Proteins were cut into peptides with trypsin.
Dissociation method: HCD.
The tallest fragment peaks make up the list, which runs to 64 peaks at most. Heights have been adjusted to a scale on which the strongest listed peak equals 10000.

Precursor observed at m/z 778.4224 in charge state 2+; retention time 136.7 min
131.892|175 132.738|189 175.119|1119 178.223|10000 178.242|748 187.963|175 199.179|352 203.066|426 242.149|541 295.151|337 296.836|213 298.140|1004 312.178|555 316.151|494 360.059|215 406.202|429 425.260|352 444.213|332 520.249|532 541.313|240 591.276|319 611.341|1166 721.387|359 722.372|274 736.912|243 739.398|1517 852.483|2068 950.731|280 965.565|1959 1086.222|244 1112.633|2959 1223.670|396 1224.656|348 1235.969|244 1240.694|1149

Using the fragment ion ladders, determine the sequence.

Neutral precursor mass: 1554.830 Da, from m/z 778.4224 at charge 2+.

The y ions, taken from the C-terminus, build up from water plus a proton (19.018):
y1 175.119: +156.101 = R
y2 312.178: +137.059 = H
y3 425.260: +113.082 = L/I
y4 611.341: +186.081 = W
y5 739.398: +128.057 = Q
y6 852.483: +113.085 = L/I
y7 965.565: +113.082 = L/I
y8 1112.633: +147.068 = F
y9 1240.694: +128.061 = Q
Difference between MH+ and the last y ion: 315.14 = a gap that this step does not resolve

The b series goes from the N-terminus, and its starting value is a proton (1.007):
b2 203.066: +202.059 = a gap that could be A + M, or D + S
b3 316.151: +113.085 = L/I
b4 444.213: +128.062 = Q
b5 591.276: +147.063 = F

So far the sequence reads <gap 202.059>LQFLLQWLHR, with masses in place of the unread parts. Leu and Ile weigh the same, so both are written L.

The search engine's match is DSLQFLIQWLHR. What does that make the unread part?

DS weighs 202.059, for the gap of 202.059.
Whole peptide: calculated 1554.831 Da, measured 1554.830.

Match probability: 99%
Fragment ions: {"y1": 175.119, "y2": 312.178, "y3": 425.260, "y4": 611.341, "y5": 739.398, "y6": 852.483, "y7": 965.565, "y8": 1112.633, "y9": 1240.694, "b2": 203.066, "b3": 316.151, "b4": 444.213, "b5": 591.276, "y2-NH3": 295.151, "y5-NH3": 722.372, "y9-NH3": 1223.670, "b3-H2O": 298.140, "int LQ": 242.149, "int LIQW": 541.313}